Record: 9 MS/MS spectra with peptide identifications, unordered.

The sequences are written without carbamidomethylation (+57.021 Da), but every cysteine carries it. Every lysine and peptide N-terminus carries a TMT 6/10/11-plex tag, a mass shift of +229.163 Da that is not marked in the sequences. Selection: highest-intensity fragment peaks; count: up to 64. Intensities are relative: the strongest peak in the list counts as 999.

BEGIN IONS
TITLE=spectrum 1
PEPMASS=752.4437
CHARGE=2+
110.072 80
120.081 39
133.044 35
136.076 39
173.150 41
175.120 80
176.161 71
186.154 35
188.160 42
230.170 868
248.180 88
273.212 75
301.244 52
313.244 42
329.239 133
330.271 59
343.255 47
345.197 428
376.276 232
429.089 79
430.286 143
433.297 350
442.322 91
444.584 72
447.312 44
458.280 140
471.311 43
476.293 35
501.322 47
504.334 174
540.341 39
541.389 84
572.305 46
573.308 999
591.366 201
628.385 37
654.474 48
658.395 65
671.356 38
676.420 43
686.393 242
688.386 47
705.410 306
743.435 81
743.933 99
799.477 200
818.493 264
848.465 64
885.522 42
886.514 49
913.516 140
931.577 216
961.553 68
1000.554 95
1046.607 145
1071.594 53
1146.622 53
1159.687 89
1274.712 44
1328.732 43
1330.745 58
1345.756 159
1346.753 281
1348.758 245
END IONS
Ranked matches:
* DIDILNSAGK [almost certain, 99%]
Identified fragments:
  230.170 whole tag
  345.197 b1
  376.276 y1
  430.286 a2
  433.297 y2
  458.280 b2
  504.334 y3
  573.308 b3
  591.366 y4
  658.395 a4
  686.393 b4
  688.386 y5-NH3
  705.410 y5
  743.435 p-H2O++
  743.933 p-NH3++
  799.477 b5
  818.493 y6
  885.522 a6
  913.516 b6
  931.577 y7
  1000.554 b7
  1046.607 y8
  1071.594 b8
  1159.687 y9

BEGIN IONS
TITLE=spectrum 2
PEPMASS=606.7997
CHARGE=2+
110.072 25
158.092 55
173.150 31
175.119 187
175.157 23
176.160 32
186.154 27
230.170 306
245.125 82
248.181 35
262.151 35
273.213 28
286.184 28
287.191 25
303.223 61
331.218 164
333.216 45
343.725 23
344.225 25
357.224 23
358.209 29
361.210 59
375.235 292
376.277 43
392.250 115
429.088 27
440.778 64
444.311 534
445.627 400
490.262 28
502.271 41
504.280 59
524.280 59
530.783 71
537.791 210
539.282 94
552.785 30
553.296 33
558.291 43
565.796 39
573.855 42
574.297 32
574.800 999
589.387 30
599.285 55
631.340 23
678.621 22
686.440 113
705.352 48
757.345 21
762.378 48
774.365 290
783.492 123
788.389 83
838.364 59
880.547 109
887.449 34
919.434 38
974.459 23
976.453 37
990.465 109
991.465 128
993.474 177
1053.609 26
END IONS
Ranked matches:
* MM(ox)NTDLSR [highly likely, 95%]
Identified fragments:
  158.092 y1-NH3
  175.119 y1
  230.170 whole tag
  245.125 y2-NH3
  262.151 y2
  333.216 a1
  357.224 y3-H2O
  358.209 y3-NH3
  361.210 b1
  375.235 y3
  490.262 y4
  558.291 b3-CH4SO
  574.800 p-CH4SO++
  705.352 y6
  774.365 b5-CH4SO
  788.389 y7-CH4SO
  838.364 b5
  887.449 b6-CH4SO

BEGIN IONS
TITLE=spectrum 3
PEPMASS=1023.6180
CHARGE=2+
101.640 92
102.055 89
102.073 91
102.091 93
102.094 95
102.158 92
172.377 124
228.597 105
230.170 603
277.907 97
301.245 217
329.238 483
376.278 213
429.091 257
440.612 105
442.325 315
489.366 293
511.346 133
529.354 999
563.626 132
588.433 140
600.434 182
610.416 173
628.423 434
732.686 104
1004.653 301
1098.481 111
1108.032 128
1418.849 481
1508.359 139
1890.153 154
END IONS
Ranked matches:
* VLSVPESTPFTAVLK [almost certain, 99%]
Identified fragments:
  102.055 imm E
  230.170 whole tag
  301.245 a1
  329.238 b1
  376.278 y1
  442.325 b2
  489.366 y2
  511.346 b3-H2O
  529.354 b3
  588.433 y3
  600.434 a4
  610.416 b4-H2O
  628.423 b4
  1004.653 y7

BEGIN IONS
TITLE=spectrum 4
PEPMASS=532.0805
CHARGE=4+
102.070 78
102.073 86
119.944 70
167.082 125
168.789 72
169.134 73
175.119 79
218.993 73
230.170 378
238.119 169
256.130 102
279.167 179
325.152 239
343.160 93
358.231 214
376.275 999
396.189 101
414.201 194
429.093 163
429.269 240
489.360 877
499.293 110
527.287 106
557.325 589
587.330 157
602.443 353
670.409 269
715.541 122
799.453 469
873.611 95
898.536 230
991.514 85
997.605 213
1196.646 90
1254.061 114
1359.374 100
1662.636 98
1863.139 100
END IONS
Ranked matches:
* QAQIEVVPSASALIIK [almost certain, 99%]
Identified fragments:
  230.170 whole tag
  238.119 PSA-H2O internal
  256.130 PSA internal
  343.160 PSAS internal
  358.231 b1
  376.275 y1
  414.201 PSASA internal
  429.269 b2
  489.360 y2
  527.287 PSASAL internal
  557.325 b3
  602.443 y3
  670.409 b4
  715.541 y4
  799.453 b5
  873.611 y6
  898.536 b6
  997.605 b7

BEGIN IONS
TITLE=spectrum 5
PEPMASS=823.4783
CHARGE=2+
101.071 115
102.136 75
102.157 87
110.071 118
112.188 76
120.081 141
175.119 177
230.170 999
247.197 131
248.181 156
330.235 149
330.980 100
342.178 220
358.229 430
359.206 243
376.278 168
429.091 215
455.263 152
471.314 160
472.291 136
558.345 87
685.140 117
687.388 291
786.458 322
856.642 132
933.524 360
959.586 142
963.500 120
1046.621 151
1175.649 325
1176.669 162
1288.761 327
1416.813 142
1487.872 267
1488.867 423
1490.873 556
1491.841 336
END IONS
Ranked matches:
* QLSEVFIQLPSR [almost certain, 99%]
Identified fragments:
  101.071 imm Q
  120.081 imm F
  175.119 y1
  230.170 whole tag
  330.235 a1
  342.178 y3-NH3
  358.229 b1
  359.206 y3
  455.263 y4-NH3
  471.314 b2
  472.291 y4
  558.345 b3
  687.388 b4
  786.458 b5
  933.524 b6
  959.586 y8
  1046.621 b7
  1175.649 y10

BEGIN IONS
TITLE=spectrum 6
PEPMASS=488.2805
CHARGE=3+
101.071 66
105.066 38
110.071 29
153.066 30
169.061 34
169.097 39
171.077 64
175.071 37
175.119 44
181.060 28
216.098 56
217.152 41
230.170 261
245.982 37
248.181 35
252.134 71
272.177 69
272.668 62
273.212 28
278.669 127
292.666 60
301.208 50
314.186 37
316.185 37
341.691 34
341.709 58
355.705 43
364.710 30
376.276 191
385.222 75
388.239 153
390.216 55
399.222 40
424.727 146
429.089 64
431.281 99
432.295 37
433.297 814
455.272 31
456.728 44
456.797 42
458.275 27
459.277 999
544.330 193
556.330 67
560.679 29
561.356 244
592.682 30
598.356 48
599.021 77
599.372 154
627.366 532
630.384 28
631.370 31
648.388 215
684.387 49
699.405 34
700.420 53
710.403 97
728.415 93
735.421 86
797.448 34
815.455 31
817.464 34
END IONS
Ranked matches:
* ASAPATSSQGK [almost certain, 99%]
Identified fragments:
  101.071 imm Q
  169.097 AP internal
  175.071 SS internal
  216.098 SQ internal
  217.152 y2++
  230.170 whole tag
  272.668 y3-NH3++
  273.212 a1
  301.208 b1
  316.185 y4-NH3++
  376.276 y1
  388.239 b2
  431.281 a3
  433.297 y2
  459.277 b3
  544.330 y3-NH3
  556.330 b4
  561.356 y3
  599.372 a5
  627.366 b5
  630.384 y4-H2O
  648.388 y4
  700.420 a6
  710.403 b6-H2O
  728.415 b6
  735.421 y5

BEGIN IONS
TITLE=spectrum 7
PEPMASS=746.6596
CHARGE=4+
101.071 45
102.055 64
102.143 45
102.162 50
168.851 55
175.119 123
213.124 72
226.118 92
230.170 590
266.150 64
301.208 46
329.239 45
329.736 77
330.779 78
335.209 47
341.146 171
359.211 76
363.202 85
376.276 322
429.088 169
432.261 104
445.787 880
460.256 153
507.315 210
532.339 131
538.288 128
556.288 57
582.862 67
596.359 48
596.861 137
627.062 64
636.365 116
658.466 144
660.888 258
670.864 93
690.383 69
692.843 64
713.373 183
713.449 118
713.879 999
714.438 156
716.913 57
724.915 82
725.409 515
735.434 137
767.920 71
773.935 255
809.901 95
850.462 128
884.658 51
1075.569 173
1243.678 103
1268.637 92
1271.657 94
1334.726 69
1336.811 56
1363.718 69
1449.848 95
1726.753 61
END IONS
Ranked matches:
* AKPPPGGEQEPPPPAPQDVEMK [almost certain, 99%]
Identified fragments:
  101.071 imm Q
  102.055 imm E
  230.170 whole tag
  266.150 PPA internal
  301.208 b1
  329.736 b2++
  341.146 PQD internal
  359.211 y4-H2O++
  363.202 PPPA internal
  376.276 y1
  460.256 PPPPA internal
  507.315 y2
  532.339 b7++
  538.288 y7++
  596.861 b8++
  636.365 y3
  658.466 b2
  660.888 b9++
  670.864 y10++
  725.409 b10++
  735.434 y4
  767.920 y12++
  773.935 b11++
  850.462 y5
  1075.569 y7
  1243.678 y9

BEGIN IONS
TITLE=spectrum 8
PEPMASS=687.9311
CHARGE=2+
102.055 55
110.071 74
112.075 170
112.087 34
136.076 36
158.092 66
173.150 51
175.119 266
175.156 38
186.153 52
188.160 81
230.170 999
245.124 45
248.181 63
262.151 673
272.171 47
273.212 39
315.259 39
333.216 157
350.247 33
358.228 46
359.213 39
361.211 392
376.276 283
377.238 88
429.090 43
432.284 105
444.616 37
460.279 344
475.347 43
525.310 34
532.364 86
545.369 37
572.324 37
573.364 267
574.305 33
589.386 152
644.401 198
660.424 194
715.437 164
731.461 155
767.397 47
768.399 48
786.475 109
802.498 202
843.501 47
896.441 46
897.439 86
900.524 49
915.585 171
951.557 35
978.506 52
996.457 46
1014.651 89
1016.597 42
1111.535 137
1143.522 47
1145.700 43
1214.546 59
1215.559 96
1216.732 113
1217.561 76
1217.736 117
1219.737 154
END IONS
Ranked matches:
* MVLAAAGGVK [almost certain, 99%]
Identified fragments:
  230.170 whole tag
  333.216 a1
  361.211 b1
  376.276 y1
  432.284 a2
  460.279 b2
  475.347 y2
  532.364 y3
  545.369 a3
  573.364 b3
  589.386 y4
  644.401 b4
  660.424 y5
  715.437 b5
  731.461 y6
  786.475 b6
  802.498 y7
  843.501 b7
  900.524 b8
  915.585 y8
  1014.651 y9

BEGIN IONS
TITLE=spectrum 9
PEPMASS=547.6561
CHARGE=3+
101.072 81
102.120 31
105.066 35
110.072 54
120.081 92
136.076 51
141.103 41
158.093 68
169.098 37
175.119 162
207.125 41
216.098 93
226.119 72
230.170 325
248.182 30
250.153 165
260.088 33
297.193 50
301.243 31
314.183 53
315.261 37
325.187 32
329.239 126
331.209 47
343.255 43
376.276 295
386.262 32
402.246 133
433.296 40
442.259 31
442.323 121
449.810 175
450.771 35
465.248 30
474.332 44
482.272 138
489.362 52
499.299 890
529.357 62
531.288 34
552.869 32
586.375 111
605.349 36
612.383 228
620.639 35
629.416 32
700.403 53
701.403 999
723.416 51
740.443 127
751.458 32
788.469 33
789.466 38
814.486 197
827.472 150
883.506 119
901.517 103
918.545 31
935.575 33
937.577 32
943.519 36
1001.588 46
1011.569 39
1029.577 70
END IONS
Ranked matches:
* VLSGDLSQLPAGVR [almost certain, 99%]
Identified fragments:
  101.072 imm Q
  141.103 PA-CO internal
  158.093 y1-NH3
  169.098 PA internal
  175.119 y1
  216.098 SQ internal
  226.119 PAG internal
  230.170 whole tag
  250.153 y5++
  260.088 SGD internal
  301.243 a1
  314.183 y3-NH3
  325.187 PAGV internal
  329.239 b1
  331.209 y3
  402.246 y4
  442.323 b2
  482.272 y5-NH3
  499.299 y5
  529.357 b3
  586.375 b4
  612.383 y6
  701.403 b5
  723.416 y7-NH3
  740.443 y7
  814.486 b6
  827.472 y8
  883.506 b7-H2O
  901.517 b7
  1001.588 a8
  1011.569 b8-H2O
  1029.577 b8

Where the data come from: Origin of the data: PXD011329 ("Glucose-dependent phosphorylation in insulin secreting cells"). The specimen is from Rattus norvegicus. Cleaved with trypsin. Which instrument? LTQ Orbitrap Elite.